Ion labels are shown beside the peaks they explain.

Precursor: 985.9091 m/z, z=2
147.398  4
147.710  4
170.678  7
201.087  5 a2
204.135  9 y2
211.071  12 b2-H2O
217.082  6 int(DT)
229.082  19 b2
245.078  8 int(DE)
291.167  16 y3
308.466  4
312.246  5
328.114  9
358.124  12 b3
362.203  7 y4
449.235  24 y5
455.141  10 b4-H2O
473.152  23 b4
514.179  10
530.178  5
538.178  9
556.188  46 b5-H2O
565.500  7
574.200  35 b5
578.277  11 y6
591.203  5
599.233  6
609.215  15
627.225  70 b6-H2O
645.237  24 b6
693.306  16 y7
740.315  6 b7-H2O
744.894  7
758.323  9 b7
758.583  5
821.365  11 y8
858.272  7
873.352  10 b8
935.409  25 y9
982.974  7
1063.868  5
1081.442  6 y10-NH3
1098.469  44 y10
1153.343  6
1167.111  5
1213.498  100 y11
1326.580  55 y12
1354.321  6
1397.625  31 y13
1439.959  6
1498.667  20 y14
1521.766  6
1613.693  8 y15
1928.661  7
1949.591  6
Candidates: {"(+42.01)-ADEDTALDYNQDESASGK": "probable, 85%"}
PTMs: acetylation on the N-terminus | Error: +0.6 ppm | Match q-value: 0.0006 | Protein match: Kazachoc, isoform D (kcc, Q8MLQ5) | Protein positions: 10-27 | Neutral mass: 1969.804 Da | Residues the ladder does not order: A1-D2, G17-K18

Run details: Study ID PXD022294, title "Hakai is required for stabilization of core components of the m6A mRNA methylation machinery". Organism of origin: Drosophila melanogaster. Recorded for this sample: strain: S2R+; material: cells; genotype: control knockdown (lacZ dsRNA). For digestion, trypsin was used. Spectra were acquired by HCD fragmentation; the instrument was Q Exactive Plus.